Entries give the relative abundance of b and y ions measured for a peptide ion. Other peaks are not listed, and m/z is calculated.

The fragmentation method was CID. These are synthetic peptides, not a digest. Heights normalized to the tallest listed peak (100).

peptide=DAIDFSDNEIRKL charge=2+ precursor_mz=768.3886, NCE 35
260.1969 6 y(2)
300.1554 9 b(3)
386.7374 3 y(6)++
415.1823 17 b(4)
416.2980 27 y(3)
444.2509 2 y(7)++
487.7669 6 y(8)++
529.3820 46 y(4)
561.3011 90 y(9)++
562.2507 25 b(5)
618.8146 63 y(10)++
638.7938 1 b(11)++
649.2828 7 b(6)
658.4246 13 y(5)
675.3566 56 y(11)++
702.8413 12 b(12)++
710.8752 100 y(12)++
764.3098 1 b(7)
772.4676 36 y(6)
878.3527 2 b(8)
887.4945 34 y(7)
974.5266 95 y(8)
1007.3953 13 b(9)
1120.4794 4 b(10)
1121.5950 54 y(9)
1236.6219 53 y(10)
1276.5804 21 b(11)
1349.7059 3 y(11)
1404.6754 1 b(12)

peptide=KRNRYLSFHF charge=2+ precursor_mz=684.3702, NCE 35
285.2033 9 b(2)
303.1452 10 y(2)
359.7090 1 b(5)++
399.2463 2 b(3)
407.2001 1 y(6)++
416.2510 1 b(6)++
450.2136 4 y(3)
459.7670 2 b(7)++
485.2507 2 y(7)++
533.3013 10 b(8)++
537.2456 7 y(4)
542.2722 16 y(8)++
555.3474 8 b(4)
601.8307 100 b(9)++
620.3227 14 y(9)++
650.3297 3 y(5)
718.4107 1 b(5)
813.3930 8 y(6)
831.4948 3 b(6)
918.5268 2 b(7)
969.4941 5 y(7)
1065.5952 5 b(8)
1083.5370 11 y(8)
1202.6542 1 b(9)
1239.6382 1 y(9)

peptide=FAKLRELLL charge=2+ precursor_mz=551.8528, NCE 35
219.1128 7 b(2)
245.1860 6 y(2)
308.7001 1 b(5)++
322.2105 1 y(5)++
347.2078 2 b(3)
358.2700 1 y(3)
373.2214 2 b(6)++
429.7634 13 b(7)++
442.8000 39 y(7)++
460.2918 6 b(4)
478.3186 9 y(8)++
486.3055 100 b(8)++
487.3126 2 y(4)
616.3929 3 b(5)
643.4138 11 y(5)
745.4355 4 b(6)
756.4978 20 y(6)
858.5196 15 b(7)
884.5928 8 y(7)
955.6299 1 y(8)
971.6036 6 b(8)

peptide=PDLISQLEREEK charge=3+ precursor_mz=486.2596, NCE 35
138.5813 1 y(2)++
147.1128 1 y(1)
203.1026 1 y(3)++
213.0870 19 b(2)
276.1554 12 y(2)
281.1532 2 y(4)++
326.1711 13 b(3)
345.6745 1 y(5)++
402.2165 1 y(6)++
405.1980 1 y(3)
439.2551 5 b(4)
466.2458 3 y(7)++
509.7618 35 y(8)++
526.2871 1 b(5)
526.7904 5 b(9)++
561.2991 3 y(4)
566.3038 42 y(9)++
591.3117 32 b(10)++
622.8459 100 y(10)++
654.3457 3 b(6)
655.8329 4 b(11)++
680.3594 98 y(11)++
690.3417 3 y(5)
767.4298 2 b(7)
803.4258 3 y(6)
896.4724 1 b(8)
931.4843 1 y(7)
1018.5164 2 y(8)
1052.5735 1 b(9)
1131.6005 1 y(9)
1181.6161 1 b(10)

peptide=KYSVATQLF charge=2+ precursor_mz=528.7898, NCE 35
166.0863 26 y(1)
239.6366 1 b(4)++
275.1552 1 b(5)++
279.1703 24 y(2)
292.1656 3 b(2)
325.6790 1 b(6)++
379.1976 6 b(3)
389.7083 12 b(7)++
407.2289 14 y(3)
446.2504 46 b(8)++
478.2660 27 b(4)
508.2766 19 y(4)
549.3031 25 b(5)
579.3137 17 y(5)
650.3508 23 b(6)
678.3821 6 y(6)
765.4141 4 y(7)
778.4094 63 b(7)
891.4935 100 b(8)
928.4775 1 y(8)

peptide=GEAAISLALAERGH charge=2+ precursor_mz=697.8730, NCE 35
213.0982 3 y(2)
258.1085 8 b(3)
329.1456 13 b(4)
377.2037 6 y(7)++
477.2618 14 y(9)++
498.2419 25 y(4)
529.2617 9 b(6)
533.8038 3 y(10)++
569.2791 47 y(5)
569.3224 47 y(11)++
591.8275 6 b(12)++
604.8409 48 y(12)++
642.3457 21 b(7)
669.3622 23 y(13)++
682.3631 21 y(6)
713.3828 9 b(8)
753.4002 100 y(7)
826.4669 2 b(9)
866.4843 47 y(8)
897.5040 8 b(10)
953.5163 73 y(9)
1066.6003 19 y(10)
1182.6477 6 b(12)
1239.6692 34 b(13)

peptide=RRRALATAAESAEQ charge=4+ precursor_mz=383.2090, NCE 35
147.0764 7 y(1)
157.1084 1 b(2)++
180.7874 1 b(4)+++
218.4821 1 b(5)+++
235.1589 1 b(3)++
242.1611 1 b(6)+++
270.6775 1 b(4)++
275.8437 1 b(7)+++
276.1190 1 y(2)
299.5227 1 b(8)+++
313.2095 1 b(2)
323.2018 1 b(9)+++
327.2195 1 b(5)++
347.1561 2 y(3)
362.7381 1 b(6)++
366.2160 2 b(10)+++
395.2267 3 b(11)+++
413.2619 11 b(7)++
418.9057 14 b(12)+++
434.1881 1 y(4)
448.7805 1 b(8)++
461.9199 100 b(13)+++
469.3106 1 b(3)
484.2990 1 b(9)++
548.8203 1 b(10)++
563.2308 1 y(5)
592.3364 2 b(11)++
627.8549 3 b(12)++
687.3602 1 y(13)++
692.3762 1 b(13)++

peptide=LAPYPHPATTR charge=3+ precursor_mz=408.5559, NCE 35
175.1190 1 y(1)
185.1284 9 b(2)
189.1108 1 y(3)++
273.1557 1 y(5)++
276.1666 1 y(2)
282.1812 1 b(3)
340.1818 1 b(6)++
341.6852 1 y(6)++
377.2143 1 y(3)
388.7081 1 b(7)++
390.2116 1 y(7)++
445.2445 1 b(4)
448.2514 1 y(4)
471.7432 1 y(8)++
520.2696 100 y(9)++
525.2744 1 b(10)++
542.2973 1 b(5)
545.3042 1 y(5)
555.7881 1 y(10)++
679.3562 1 b(6)
682.3631 1 y(6)
779.4158 1 y(7)

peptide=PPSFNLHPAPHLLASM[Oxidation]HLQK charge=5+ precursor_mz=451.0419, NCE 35
138.0893 1 y(2)++
147.1128 7 y(1)
175.7763 1 y(4)+++
195.1128 3 b(2)
263.1608 3 y(4)++
275.1714 3 y(2)
277.4778 2 y(7)+++
282.1448 1 b(3)
315.1725 5 y(8)+++
336.6785 6 y(5)++
352.8672 19 y(9)+++
380.1945 16 y(6)++
388.2554 19 y(3)
397.2032 49 b(7)++
398.5535 7 y(10)+++
399.2051 60 b(11)+++
415.7131 33 y(7)++
429.2133 9 b(4)
430.9044 22 y(11)+++
436.8998 46 b(12)+++
445.7296 5 b(8)++
454.5835 1 y(12)+++
472.2551 51 y(8)++
474.5945 10 b(13)+++
481.2481 27 b(9)++
486.9344 81 y(13)+++
498.2735 10 b(14)+++
525.3143 23 y(4)
527.2842 49 b(15)+++
528.7972 32 y(9)++
529.7745 16 b(10)++
532.6207 10 y(14)+++
543.2562 8 b(5)
570.3154 8 y(15)+++
576.2960 5 b(16)+++
597.3266 7 y(10)++
598.3040 100 b(11)++
608.3297 5 y(16)+++
621.9823 17 b(17)+++
645.8530 24 y(11)++
656.3402 33 b(6)
657.3525 18 y(17)+++
659.6769 4 b(18)+++
672.3497 3 y(5)
681.3715 4 y(12)++
686.3632 14 y(18)+++
702.3632 2 b(19)+++
729.8979 12 y(13)++
746.9066 1 b(14)++
759.3818 11 y(6)
793.3992 5 b(7)
798.4274 3 y(14)++
830.4189 13 y(7)
890.4519 1 b(8)
932.4698 1 b(17)++
943.5030 3 y(8)
961.4890 8 b(9)
1056.5870 1 y(9)
1058.5417 1 b(10)

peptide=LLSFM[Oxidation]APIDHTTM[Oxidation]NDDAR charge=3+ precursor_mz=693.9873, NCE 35
227.1754 3 b(2)
246.1561 6 y(2)
314.2074 2 b(3)
361.1830 3 y(3)
369.1478 1 y(6)++
419.6716 1 y(7)++
461.2758 1 b(4)
470.1955 1 y(8)++
476.2100 1 y(4)
538.7249 4 y(9)++
571.2892 1 b(10)++
590.2529 3 y(5)
596.2384 2 y(10)++
608.3112 3 b(5)
621.8130 1 b(11)++
652.7804 1 y(11)++
679.3484 4 b(6)
701.3068 7 y(12)++
736.8254 21 y(13)++
737.2883 21 y(6)
745.8546 1 b(13)++
776.4011 1 b(7)
810.3431 19 y(14)++
838.3359 2 y(7)
860.3895 2 b(15)++
883.8773 10 y(15)++
889.4852 1 b(8)
917.9030 14 b(16)++
927.3932 100 y(16)++
939.3836 2 y(8)
953.4215 1 b(17)++
983.9353 2 y(17)++
1004.5121 1 b(9)
1076.4425 1 y(9)
1141.5710 1 b(10)
1191.4695 1 y(10)
1242.6188 1 b(11)
1343.6664 1 b(12)
1401.6063 1 y(12)
1472.6434 1 y(13)
1490.7018 1 b(13)

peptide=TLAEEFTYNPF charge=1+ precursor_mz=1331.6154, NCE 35
377.1819 1 y(3)
415.2187 1 b(4)
540.2453 1 y(4)
544.2613 4 b(5)
641.2930 5 y(5)
691.3297 12 b(6)
788.3614 12 y(6)
792.3774 9 b(7)
917.4039 2 y(7)
955.4407 36 b(8)
1046.4465 2 y(8)
1069.4836 100 b(9)
1117.4836 3 y(9)
1166.5364 11 b(10)
1230.5677 1 y(10)